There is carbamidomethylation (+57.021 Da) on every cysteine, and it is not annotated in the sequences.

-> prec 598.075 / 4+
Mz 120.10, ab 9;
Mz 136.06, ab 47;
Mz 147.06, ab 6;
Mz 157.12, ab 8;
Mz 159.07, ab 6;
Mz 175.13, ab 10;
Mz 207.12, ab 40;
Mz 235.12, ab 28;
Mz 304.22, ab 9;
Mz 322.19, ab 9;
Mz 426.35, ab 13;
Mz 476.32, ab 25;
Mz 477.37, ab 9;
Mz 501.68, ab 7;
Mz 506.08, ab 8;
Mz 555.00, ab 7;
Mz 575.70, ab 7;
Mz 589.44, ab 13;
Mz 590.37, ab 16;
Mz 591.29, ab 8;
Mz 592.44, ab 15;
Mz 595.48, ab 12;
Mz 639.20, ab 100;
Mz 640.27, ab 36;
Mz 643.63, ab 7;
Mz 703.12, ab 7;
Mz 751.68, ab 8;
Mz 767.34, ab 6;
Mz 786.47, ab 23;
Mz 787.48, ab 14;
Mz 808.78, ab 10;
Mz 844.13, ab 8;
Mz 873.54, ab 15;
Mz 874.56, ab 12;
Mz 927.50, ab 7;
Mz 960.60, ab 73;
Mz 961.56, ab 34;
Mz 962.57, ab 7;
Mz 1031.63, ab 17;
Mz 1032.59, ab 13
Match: SANAYVPAGGPGAPAGSPLLRPAAAR
Estimated probability: 90%
Molecular formula: C105H169N33O31; Cleavages seen: 9 of 25; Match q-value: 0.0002; From protein: Protein transport protein SEC23 (TGME49_291680, A0A125YTJ1); Taxon: Toxoplasma gondii
Marked peaks:
ion	m/z
immonium Y	136.06
y1-H2O	157.12
b2	159.07
y1	175.13
y13 3+	426.35
y16 3+	501.68
y11 2+	555.00
y20-H2O 3+ or b6-NH3	589.44
y12 2+	590.37
y20 3+	595.48
y13 2+	639.20
y16 2+	751.68
y18 2+	808.78
y19 2+	844.13

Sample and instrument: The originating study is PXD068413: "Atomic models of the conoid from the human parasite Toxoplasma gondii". This one is from Toxoplasma gondii. Digestion of the proteins employed trypsin. Measurements were performed with Orbitrap Eclipse as the instrument. MS2 resolution: low (0.5 m/z tolerance).